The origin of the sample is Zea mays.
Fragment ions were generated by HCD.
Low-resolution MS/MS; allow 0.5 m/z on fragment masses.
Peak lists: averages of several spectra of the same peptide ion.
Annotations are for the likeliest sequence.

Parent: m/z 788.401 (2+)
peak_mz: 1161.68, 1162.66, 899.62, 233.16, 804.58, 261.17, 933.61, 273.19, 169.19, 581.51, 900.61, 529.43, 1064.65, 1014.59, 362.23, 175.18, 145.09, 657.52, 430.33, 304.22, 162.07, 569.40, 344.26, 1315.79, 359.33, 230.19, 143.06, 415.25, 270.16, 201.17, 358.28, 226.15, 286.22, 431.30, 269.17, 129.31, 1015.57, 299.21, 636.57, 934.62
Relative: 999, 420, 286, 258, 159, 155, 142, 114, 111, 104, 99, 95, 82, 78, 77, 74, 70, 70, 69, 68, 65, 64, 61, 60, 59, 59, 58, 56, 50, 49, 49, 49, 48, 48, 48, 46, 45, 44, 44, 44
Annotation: {"b2": 143.06, "y1": 175.18, "b3": 230.19, "b4-H2O": 269.17, "y3": 359.33, "b5": 415.25, "y5": 529.43, "y10²⁺": 581.51, "y6": 657.52, "y7": 804.58, "y8": 933.61, "y8 iso1": 934.62, "y9": 1064.65, "y10": 1161.68, "y10 iso1": 1162.66}
Leading candidate: AASGQPMEFQGLALR
Confidence: very strong
Modified residues: none | Molecular formula: C68H110N20O21S | Cleavages seen: 10 of 14 | Order not fixed by the main ion series: G4-Q5, G11-L12, A13-L14